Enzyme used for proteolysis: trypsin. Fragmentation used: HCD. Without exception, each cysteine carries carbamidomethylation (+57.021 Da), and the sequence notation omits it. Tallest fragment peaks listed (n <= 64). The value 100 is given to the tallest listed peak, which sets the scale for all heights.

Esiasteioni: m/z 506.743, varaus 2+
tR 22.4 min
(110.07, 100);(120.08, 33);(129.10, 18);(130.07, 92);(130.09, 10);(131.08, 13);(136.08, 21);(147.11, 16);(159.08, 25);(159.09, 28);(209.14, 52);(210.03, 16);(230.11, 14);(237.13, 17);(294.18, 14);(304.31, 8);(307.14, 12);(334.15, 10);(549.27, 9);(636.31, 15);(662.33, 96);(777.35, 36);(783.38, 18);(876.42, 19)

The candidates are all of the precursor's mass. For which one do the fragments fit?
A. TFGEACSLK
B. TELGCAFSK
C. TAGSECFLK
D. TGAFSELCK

Result: D, TGAFSELCK. Matching the b and y ions to the spectrum gives 1 for A, 1 for B, 3 for C and 7 for D.

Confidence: 99%
Peak labels:
120.08: immonium F
159.08: b2
783.38: y6
129.10: y1-18
147.11: y1
636.31: y5
230.11: b3
131.08: a2
307.14: y2
130.09: y1-17
549.27: y4